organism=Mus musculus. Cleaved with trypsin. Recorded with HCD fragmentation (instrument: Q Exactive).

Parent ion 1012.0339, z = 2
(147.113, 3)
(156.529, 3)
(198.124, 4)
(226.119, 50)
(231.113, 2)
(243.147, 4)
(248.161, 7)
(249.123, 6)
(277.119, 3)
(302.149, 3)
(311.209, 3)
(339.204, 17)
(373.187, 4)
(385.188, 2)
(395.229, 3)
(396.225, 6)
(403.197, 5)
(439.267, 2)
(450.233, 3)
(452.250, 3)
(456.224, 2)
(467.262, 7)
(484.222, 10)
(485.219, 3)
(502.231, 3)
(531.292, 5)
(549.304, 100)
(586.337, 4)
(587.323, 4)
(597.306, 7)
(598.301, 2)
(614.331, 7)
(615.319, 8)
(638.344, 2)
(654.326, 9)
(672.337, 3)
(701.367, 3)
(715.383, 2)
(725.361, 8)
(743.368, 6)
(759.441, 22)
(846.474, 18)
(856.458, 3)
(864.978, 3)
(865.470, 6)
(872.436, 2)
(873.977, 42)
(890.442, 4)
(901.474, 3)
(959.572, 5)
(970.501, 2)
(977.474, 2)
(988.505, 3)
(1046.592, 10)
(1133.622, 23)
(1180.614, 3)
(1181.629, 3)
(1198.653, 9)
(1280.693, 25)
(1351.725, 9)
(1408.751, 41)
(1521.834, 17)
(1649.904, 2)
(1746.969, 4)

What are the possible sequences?
EFPQLGAFSSLSPIPGFTK (99%)

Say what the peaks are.
| m/z | ion |
|---|---|
| 549.304 | y5+ |
| 226.119 | int(PQ) |
| 873.977 | y17++ |
| 1408.751 | y14+ |
| 1280.693 | y12+ |
| 1133.622 | y11+ |
| 759.441 | y7+ |
| 846.474 | y8+ |
| 1521.834 | y15+ |
| 339.204 | int(PQL) |
| 1046.592 | y10+ |
| 484.222 | b4-H2O+ |
| 654.326 | b6-H2O+ |
| 1351.725 | y13+ |
| 725.361 | b7-H2O+ |
| 615.319 | b5+ |
| 597.306 | b5-H2O+ |
| 467.262 | int(PQLGA) |
| 614.331 | int(PQLGAF) |
| 248.161 | y2+ |
| 396.225 | int(PQLG) |
| 865.470 | y17-NH3++ |
| 249.123 | a2+ |
| 743.368 | b7+ |
| 531.292 | y5-H2O+ |
| 403.197 | int(PGFT) |
| 198.124 | int(PQ-CO) |
| 373.187 | int(FPQ) |
| 890.442 | b8+ |
| 587.323 | a5+ |
| 502.231 | b4+ |
| 452.250 | y4+ |
| 277.119 | b2+ |
| 864.978 | y17-H2O++ |
| 147.113 | y1+ |
| 302.149 | int(PGF) |
| 395.229 | y3+ |
| 672.337 | b6+ |
| 977.474 | b9+ |
| 1649.904 | y16+ |
| 872.436 | b8-H2O+ |
| 715.383 | a7+ |